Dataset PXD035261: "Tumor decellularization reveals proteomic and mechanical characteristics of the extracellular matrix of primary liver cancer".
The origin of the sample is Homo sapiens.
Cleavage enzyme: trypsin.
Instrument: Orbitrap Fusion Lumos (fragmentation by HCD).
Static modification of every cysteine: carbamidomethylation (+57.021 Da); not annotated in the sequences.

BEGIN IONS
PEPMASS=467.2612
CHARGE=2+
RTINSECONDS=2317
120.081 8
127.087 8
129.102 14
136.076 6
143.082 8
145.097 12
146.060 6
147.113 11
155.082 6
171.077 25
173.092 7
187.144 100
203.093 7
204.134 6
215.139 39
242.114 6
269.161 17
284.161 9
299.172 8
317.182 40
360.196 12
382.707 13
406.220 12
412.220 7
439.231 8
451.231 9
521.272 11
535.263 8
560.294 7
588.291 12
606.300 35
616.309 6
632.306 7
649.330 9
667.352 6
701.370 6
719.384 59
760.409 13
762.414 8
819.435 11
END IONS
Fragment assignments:
269.16 y2 +HI
406.22 y3 +H
535.26 y4 +E
606.30 y5 +A
719.38 y6 +L
360.20 y6(2+)
215.14 b2 +TL
588.29 y5-18
701.37 y6-18
187.14 a2
451.23 int. LAEH
Sequence: TLLAEHHI - near certain, 99%
Modifications: none
Formula: C42H68N12O12
Mass error: -0.1 ppm
Matched intensity: 51%
Bond coverage: 5 of 7
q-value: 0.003
Protein match: Inhibin beta E chain (INHBE, P58166)
Species: Homo sapiens
Neutral mass: 932.508 Da
Peptide ends: one end was not made by the enzyme